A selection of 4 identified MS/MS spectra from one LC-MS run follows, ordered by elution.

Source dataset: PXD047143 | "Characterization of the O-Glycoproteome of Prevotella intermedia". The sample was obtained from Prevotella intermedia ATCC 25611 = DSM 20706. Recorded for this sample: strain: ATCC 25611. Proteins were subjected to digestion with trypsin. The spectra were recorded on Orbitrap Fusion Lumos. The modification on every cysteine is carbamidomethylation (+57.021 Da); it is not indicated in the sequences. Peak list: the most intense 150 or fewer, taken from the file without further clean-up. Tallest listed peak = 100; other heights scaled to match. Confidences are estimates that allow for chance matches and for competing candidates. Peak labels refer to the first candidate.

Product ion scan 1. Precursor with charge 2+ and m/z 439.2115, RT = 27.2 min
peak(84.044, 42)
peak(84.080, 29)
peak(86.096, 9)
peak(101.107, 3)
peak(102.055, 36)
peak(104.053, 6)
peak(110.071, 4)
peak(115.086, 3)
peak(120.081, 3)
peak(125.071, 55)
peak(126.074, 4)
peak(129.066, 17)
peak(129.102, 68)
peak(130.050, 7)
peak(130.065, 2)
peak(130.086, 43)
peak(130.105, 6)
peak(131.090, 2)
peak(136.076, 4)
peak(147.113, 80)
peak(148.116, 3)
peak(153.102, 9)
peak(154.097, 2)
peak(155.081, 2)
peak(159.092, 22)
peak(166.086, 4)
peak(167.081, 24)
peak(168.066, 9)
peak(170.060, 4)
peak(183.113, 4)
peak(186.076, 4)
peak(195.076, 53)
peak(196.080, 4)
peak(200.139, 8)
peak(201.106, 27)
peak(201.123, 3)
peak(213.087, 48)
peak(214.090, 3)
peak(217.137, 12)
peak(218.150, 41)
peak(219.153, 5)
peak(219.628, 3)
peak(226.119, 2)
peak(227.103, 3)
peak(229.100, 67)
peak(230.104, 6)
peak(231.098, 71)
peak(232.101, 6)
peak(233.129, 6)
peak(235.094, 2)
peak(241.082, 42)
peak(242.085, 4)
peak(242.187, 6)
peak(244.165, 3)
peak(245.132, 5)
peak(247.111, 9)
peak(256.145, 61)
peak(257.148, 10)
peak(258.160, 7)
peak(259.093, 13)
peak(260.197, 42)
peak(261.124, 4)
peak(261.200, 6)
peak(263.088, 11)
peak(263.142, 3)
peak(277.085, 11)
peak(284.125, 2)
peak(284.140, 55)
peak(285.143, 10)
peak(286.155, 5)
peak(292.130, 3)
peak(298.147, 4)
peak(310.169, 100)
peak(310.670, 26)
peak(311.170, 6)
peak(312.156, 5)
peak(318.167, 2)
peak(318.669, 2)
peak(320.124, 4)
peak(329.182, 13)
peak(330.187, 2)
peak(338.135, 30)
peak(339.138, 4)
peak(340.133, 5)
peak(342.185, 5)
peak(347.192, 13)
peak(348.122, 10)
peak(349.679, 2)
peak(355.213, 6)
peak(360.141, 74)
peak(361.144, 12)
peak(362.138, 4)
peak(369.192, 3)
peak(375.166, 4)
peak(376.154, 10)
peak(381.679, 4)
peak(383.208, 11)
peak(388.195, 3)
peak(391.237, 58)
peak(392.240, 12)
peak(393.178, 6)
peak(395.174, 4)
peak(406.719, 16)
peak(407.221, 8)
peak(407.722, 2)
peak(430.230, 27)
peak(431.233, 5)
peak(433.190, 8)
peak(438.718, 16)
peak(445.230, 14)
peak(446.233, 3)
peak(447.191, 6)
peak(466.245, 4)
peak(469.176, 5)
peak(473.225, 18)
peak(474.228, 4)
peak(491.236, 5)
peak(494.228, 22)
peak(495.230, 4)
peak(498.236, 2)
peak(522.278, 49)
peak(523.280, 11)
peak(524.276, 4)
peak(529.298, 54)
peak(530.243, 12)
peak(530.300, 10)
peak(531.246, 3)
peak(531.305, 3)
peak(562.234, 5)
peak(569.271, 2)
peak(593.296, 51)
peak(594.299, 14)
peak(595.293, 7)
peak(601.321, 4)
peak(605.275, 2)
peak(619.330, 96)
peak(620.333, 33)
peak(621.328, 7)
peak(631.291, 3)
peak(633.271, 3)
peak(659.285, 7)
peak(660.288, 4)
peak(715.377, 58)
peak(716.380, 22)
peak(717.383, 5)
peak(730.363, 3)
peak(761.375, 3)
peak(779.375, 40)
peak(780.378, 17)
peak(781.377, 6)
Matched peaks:
  84.04 imm(E-H2O)
  84.08 imm(K-NH3)
  86.10 imm(L/I)
  101.11 imm(K)
  102.06 a1
  104.05 imm(M)
  129.10 y1-H2O
  130.09 y1-NH3
  131.09 y1-NH3 13C
  147.11 y1
  148.12 y1 13C
  231.10 a2
  232.10 a2 13C
  241.08 b2-H2O
  242.09 b2-H2O 13C
  242.19 y2-H2O
  259.09 b2
  260.20 y2
  261.20 y2 13C
  310.17 y5 2+
  310.67 y5 2+ 13C
  311.17 y5 2+ 13C2
  338.14 b3-H2O
  339.14 b3-H2O 13C
  360.14 int(PMM)
  361.14 int(PMM) 13C
  391.24 y3
  392.24 y3 13C
  469.18 b4-H2O
  473.23 int(PMML)
  474.23 int(PMML) 13C
  522.28 y4
  523.28 y4 13C
  619.33 y5
  620.33 y5 13C
  730.36 y6-H2O
Peptide matches:
  EEPMMLK 0.95
Neutral mass: 876.408 Da | Order not shown by the fragments: none

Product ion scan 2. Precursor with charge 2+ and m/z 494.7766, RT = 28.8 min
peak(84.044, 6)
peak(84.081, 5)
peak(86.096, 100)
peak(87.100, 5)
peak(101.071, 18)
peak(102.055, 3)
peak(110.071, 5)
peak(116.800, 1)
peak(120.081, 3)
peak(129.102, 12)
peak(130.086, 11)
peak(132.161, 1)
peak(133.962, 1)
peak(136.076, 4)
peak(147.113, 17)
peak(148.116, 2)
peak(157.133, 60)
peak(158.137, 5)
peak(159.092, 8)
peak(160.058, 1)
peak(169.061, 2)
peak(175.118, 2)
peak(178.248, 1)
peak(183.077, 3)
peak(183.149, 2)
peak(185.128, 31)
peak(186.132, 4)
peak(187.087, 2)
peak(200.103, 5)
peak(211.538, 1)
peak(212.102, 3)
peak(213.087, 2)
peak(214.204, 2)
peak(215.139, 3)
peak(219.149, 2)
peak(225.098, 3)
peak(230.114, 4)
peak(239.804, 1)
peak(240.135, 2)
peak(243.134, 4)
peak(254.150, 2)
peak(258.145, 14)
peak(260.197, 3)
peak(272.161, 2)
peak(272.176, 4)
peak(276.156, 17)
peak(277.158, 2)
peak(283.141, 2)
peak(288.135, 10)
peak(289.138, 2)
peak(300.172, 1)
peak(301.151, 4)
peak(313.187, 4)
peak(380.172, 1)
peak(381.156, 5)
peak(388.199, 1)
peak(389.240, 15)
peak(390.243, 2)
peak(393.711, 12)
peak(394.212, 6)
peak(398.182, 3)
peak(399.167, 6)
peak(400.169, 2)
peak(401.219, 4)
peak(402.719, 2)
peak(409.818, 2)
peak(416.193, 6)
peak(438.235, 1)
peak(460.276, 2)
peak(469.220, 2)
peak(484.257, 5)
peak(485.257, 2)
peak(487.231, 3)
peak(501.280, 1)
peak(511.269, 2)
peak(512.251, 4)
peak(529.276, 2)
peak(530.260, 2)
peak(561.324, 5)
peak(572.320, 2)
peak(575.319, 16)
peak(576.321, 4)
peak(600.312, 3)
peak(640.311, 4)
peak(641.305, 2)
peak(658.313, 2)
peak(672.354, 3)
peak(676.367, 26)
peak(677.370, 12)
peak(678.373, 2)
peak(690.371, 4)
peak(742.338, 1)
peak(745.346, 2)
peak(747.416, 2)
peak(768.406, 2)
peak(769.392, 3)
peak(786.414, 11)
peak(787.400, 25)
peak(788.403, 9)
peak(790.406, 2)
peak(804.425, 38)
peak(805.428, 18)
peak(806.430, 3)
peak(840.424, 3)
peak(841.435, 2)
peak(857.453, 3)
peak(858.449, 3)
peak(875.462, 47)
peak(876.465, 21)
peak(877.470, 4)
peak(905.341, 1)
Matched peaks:
  84.04 imm(E-H2O)
  84.08 imm(K-NH3)
  86.10 imm(L/I)
  87.10 imm(L/I) 13C
  101.07 imm(Q)
  102.06 imm(E)
  129.10 y1-H2O
  130.09 y1-NH3
  147.11 y1
  148.12 y1 13C
  157.13 a2
  158.14 a2 13C
  159.09 imm(W)
  185.13 b2
  186.13 b2 13C
  200.10 int(AQ)
  212.10 int(QT-H2O)
  215.14 int(IE-CO)
  230.11 int(QT)
  243.13 int(IE)
  258.15 y2-H2O
  272.18 int(WI-CO)
  276.16 y2
  277.16 y2 13C
  283.14 int(AQT-H2O)
  288.14 int(TW)
  289.14 int(TW) 13C
  300.17 int(WI)
  301.15 int(AQT)
  313.19 b3
  389.24 y3
  390.24 y3 13C
  393.71 y6-H2O 2+
  394.21 y6-H2O 2+ 13C
  398.18 int(QTW-H2O)
  401.22 int(TWI)
  402.72 y6 2+
  416.19 int(QTW)
  438.24 y7 2+
  487.23 int(AQTW)
  529.28 int(QTWI)
  530.26 int(TWIE)
  572.32 a5
  575.32 y4
  576.32 y4 13C
  600.31 b5
  676.37 y5
  677.37 y5 13C
  678.37 y5 13C2
  786.41 y6-H2O
  787.40 y6-NH3
  788.40 y6-NH3 13C
  804.43 y6
  805.43 y6 13C
  806.43 y6 13C2
  857.45 y7-H2O
  858.45 y7-H2O 13C
  875.46 y7
  876.47 y7 13C
  877.47 y7 13C2
Peptide matches:
  LAQTWIEK 0.99
Neutral mass: 987.539 Da | Order not shown by the fragments: none

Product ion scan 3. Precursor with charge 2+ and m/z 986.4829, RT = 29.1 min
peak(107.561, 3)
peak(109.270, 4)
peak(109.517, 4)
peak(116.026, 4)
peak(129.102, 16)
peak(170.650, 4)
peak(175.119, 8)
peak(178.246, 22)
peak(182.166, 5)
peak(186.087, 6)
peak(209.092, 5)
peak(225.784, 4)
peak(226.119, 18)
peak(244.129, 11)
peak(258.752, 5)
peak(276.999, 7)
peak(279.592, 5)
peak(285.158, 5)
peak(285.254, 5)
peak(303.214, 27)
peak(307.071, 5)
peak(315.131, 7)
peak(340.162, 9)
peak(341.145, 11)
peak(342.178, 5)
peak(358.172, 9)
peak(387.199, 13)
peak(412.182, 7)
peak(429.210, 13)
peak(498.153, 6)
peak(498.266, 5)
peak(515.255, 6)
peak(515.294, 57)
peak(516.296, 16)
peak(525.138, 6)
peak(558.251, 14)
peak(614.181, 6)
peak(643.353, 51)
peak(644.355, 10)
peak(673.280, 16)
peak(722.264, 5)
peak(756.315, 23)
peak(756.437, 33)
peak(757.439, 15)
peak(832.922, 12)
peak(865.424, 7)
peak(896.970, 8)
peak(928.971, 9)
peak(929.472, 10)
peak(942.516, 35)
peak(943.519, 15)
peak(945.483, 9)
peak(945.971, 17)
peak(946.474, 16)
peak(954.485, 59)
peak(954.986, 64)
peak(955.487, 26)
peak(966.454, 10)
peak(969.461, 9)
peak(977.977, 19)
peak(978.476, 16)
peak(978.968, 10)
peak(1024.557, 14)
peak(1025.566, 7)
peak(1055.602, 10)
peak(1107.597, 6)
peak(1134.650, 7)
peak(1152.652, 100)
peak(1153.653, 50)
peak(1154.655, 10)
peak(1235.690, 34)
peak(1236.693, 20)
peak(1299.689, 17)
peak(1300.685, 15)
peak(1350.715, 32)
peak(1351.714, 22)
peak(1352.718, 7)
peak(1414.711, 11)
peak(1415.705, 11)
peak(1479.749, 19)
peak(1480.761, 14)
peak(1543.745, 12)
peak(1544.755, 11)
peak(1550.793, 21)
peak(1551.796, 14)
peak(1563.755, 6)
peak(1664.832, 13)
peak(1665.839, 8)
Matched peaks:
  129.10 y1-H2O
  186.09 int(NA)
  226.12 b2-H2O
  244.13 b2
  303.21 y2
  315.13 int(NAE)
  340.16 b3-H2O
  341.15 b3-NH3
  358.17 b3
  412.18 b4-NH3
  429.21 b4
  498.27 y4-NH3
  515.29 y4
  516.30 y4 13C
  558.25 b5
  643.35 y5
  644.36 y5 13C
  673.28 b6
  756.32 b7-CH4SO
  756.44 y6
  757.44 y6 13C
  896.97 y15-CH4SO 2+
  928.97 y15 2+
  929.47 y15 2+ 13C
  942.52 y7
  943.52 y7 13C
  954.49 prec-CH4SO 2+
  954.99 prec-CH4SO 2+ 13C
  955.49 prec-CH4SO 2+ 13C2
  966.45 b9-CH4SO
  977.98 prec-NH3 2+
  978.48 prec-NH3 2+ 13C
  1055.60 y8
  1134.65 y9-H2O
  1152.65 y9
  1153.65 y9 13C
  1154.66 y9 13C2
  1235.69 y10-CH4SO
  1236.69 y10-CH4SO 13C
  1299.69 y10
  1300.69 y10 13C
  1350.72 y11-CH4SO
  1351.71 y11-CH4SO 13C
  1352.72 y11-CH4SO 13C2
  1414.71 y11
  1415.71 y11 13C
  1550.79 y13-CH4SO
  1551.80 y13-CH4SO 13C
  1664.83 y14-CH4SO
  1665.84 y14-CH4SO 13C
Peptide matches:
  DKNAEDM(ox)PLWIQPDRK 0.99
Neutral mass: 1970.951 Da | Order not shown by the fragments: P13-D14, R15-K16

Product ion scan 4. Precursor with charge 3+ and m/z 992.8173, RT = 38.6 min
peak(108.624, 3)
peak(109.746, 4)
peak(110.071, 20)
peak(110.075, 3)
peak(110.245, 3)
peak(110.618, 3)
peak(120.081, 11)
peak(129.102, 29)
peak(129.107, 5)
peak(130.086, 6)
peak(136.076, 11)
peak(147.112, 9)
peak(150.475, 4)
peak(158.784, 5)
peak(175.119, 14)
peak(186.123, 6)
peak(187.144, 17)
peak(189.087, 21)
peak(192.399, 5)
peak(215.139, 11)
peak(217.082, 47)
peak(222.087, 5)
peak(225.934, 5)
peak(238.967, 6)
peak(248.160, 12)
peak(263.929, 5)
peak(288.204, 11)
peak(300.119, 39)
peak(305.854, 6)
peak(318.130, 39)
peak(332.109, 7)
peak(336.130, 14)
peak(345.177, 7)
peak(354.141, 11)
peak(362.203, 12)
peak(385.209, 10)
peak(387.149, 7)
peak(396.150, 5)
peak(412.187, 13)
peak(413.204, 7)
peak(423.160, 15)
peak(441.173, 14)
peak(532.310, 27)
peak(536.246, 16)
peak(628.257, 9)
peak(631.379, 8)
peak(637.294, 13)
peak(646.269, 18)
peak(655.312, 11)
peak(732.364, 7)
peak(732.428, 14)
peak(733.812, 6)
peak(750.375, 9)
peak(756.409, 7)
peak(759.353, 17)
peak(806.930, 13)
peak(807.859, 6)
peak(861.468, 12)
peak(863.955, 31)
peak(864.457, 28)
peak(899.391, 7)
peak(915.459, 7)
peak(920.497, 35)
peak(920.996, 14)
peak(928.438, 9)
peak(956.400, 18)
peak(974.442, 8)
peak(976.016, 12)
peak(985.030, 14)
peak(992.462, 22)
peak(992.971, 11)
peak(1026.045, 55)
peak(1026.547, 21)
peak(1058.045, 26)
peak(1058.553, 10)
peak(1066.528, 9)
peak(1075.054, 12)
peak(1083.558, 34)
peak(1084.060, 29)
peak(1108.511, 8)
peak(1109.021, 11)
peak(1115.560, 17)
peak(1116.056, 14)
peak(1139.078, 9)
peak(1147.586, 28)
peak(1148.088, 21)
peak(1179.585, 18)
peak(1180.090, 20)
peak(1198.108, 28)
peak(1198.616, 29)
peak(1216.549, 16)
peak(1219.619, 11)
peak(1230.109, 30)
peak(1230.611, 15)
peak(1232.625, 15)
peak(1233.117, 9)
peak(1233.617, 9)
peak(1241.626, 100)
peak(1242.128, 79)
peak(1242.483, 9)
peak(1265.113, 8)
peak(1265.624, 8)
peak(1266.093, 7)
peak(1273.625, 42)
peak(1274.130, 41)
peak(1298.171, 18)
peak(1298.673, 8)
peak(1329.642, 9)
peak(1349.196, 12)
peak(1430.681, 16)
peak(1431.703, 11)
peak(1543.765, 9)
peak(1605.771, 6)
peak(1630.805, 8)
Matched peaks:
  120.08 imm(F)
  136.08 imm(Y)
  175.12 y1
  189.09 a2
  217.08 b2
  288.20 y2
  300.12 b3-H2O
  318.13 b3
  413.20 b4-H2O
  756.41 y12 2+
  806.93 y13 2+
  863.96 y14 2+
  864.46 y14 2+ 13C
  920.50 y15 2+
  921.00 y15 2+ 13C
  976.02 y16-NH3 2+
  1026.05 y17-CH4SO 2+
  1026.55 y17-CH4SO 2+ 13C
  1058.05 y17 2+
  1058.55 y17 2+ 13C
  1083.56 y18-CH4SO 2+
  1084.06 y18-CH4SO 2+ 13C
  1115.56 y18 2+
  1116.06 y18 2+ 13C
  1147.59 y19-CH4SO 2+
  1148.09 y19-CH4SO 2+ 13C
  1179.59 y19 2+
  1180.09 y19 2+ 13C
  1198.11 y20-CH4SO 2+
  1198.62 y20-CH4SO 2+ 13C
  1230.11 y20 2+
  1230.61 y20 2+ 13C
  1241.63 y21-CH4SO 2+
  1242.13 y21-CH4SO 2+ 13C
  1265.11 y21-NH3 2+
  1265.62 y21-NH3 2+ 13C
  1273.63 y21 2+
  1274.13 y21 2+ 13C
Peptide matches:
  SETISTQDM(ox)QLNTGWYVFGTKRELR 0.90
Neutral mass: 2975.430 Da | Order not shown by the fragments: S1-E2, M9-Q10, G14-E23